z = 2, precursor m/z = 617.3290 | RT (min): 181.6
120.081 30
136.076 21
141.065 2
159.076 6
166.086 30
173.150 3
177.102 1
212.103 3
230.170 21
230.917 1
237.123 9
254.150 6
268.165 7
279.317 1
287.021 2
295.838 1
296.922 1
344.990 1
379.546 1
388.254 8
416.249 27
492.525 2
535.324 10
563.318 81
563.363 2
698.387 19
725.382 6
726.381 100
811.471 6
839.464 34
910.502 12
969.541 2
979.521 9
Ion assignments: 166.086 = y1 +F; 237.123 = y2 +A; 416.249 = b1 +(tmt)-W; 563.318 = b2 +F; 726.381 = b3 +Y; 839.464 = b4 +I; 910.502 = b5 +A; 979.521 = b6-H2O; 388.254 = a1; 535.324 = a2; 698.387 = a3; 811.471 = a4; 141.065 = AS-H2O internal; 159.076 = AS internal; 120.081 = F immonium; 136.076 = Y immonium; 230.170 = tag ion
Interpretation: (tmt)-WFYIASAF 99%
PTMs: a TMT 6/10/11-plex tag on the N-terminus | Formula: C61[13C]4H85N10[15N]O13 | Calculated mass: 1232.6433 Da | Intensity explained: 91% | Precursor neutral mass: 1232.643 Da

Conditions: Sample from Homo sapiens. Recorded for this sample: material: lung tissue; clinical group: never-smoker lung adenocarcinoma without EGFR or ALK alteration; extract: tryptic peptides, high-pH reversed-phase fraction, global proteome; fraction: 7. The digestion used trypsin. MS/MS on Q Exactive, fragmentation by HCD.